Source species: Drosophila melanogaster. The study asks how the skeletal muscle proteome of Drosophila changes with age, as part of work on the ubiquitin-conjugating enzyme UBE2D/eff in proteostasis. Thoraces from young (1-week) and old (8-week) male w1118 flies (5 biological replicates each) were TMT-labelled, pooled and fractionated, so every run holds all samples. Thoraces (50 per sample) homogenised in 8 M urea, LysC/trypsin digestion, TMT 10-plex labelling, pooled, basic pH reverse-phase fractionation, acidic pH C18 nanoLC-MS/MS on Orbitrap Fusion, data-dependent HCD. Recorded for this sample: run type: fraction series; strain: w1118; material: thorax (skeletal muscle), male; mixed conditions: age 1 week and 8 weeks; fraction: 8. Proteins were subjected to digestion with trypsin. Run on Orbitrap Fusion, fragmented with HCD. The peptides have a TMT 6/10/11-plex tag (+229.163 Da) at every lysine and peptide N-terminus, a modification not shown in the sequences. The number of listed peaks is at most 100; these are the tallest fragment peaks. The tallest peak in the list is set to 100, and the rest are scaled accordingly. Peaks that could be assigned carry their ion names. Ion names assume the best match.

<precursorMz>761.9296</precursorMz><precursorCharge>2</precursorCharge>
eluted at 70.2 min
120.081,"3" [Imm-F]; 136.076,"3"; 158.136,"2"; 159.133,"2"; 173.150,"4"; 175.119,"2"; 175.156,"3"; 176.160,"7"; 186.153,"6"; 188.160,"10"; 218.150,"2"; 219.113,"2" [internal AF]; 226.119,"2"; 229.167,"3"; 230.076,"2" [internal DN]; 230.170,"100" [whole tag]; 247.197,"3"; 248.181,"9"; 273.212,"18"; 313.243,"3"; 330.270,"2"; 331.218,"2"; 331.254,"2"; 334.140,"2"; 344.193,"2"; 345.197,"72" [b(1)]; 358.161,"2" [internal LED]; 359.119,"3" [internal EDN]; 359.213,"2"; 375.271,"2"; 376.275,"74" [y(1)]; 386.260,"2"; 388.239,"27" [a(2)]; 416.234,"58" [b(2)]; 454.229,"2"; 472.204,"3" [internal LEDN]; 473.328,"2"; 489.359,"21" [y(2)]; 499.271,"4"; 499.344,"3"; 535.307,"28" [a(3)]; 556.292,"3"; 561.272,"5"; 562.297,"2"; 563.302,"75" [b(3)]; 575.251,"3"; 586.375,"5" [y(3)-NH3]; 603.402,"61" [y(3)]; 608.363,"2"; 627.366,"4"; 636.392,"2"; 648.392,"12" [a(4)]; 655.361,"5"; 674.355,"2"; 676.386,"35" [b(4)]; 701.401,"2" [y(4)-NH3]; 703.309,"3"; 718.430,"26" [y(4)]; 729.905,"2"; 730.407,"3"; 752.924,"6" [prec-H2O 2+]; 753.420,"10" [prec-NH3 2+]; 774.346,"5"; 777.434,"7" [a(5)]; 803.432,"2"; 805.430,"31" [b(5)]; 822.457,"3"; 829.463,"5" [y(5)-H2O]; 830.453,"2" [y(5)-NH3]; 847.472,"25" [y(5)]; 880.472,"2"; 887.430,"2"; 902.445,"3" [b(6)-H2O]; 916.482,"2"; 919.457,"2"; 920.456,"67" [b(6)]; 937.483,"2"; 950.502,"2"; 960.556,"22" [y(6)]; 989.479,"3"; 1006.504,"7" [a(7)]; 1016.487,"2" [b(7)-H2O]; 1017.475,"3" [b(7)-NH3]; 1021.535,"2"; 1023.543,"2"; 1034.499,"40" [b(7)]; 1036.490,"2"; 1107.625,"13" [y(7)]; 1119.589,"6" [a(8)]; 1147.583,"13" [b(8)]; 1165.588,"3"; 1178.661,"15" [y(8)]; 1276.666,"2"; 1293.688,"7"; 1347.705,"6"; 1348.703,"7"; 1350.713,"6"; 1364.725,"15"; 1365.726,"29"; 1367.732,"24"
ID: DAFLEDNIK
How sure: 99%
Close rivals: n/a
Modifications: only the fixed ones | Elemental formula: C63[13C]8H113N13[15N]2O21 | Monoisotopic mass: 1521.8445 Da | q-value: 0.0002 | Protein: pyridoxal 5'-phosphate synthase (sgll, Q9VHZ5) | Species: Drosophila melanogaster
Looks chimeric with: ESDLLETMK/2 at m/z 762.42, with 561.27 = b(3), 608.36 = y(3), 674.36 = b(4), 916.48 = b(6)